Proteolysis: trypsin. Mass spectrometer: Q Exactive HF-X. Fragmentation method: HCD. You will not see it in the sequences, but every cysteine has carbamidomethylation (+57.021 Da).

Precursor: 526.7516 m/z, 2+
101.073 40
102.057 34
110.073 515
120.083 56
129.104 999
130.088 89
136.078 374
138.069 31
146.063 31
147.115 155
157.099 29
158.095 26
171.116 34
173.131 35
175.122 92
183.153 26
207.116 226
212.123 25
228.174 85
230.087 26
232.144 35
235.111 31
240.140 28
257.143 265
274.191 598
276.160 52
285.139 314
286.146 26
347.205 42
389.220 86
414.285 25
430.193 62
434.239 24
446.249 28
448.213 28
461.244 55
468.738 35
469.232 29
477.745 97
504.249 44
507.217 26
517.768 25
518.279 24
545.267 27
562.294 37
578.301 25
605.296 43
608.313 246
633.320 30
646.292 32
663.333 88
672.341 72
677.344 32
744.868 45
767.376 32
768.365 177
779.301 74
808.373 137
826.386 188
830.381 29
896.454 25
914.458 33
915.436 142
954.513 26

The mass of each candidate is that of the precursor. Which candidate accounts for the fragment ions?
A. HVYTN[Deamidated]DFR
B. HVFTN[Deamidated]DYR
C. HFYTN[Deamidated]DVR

Choose C, HFYTN[Deamidated]DVR.

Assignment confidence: 99%
Ions assigned:
imm(H)	110.07
imm(F)	120.08
imm(Y)	136.08
y1-NH3+	158.10
y1+	175.12
a2+	257.14
y2+	274.19
b2+	285.14
y3+	389.22
b3-H2O+	430.19
y4+	504.25
y5+	605.30
y6+	768.37
y7+	915.44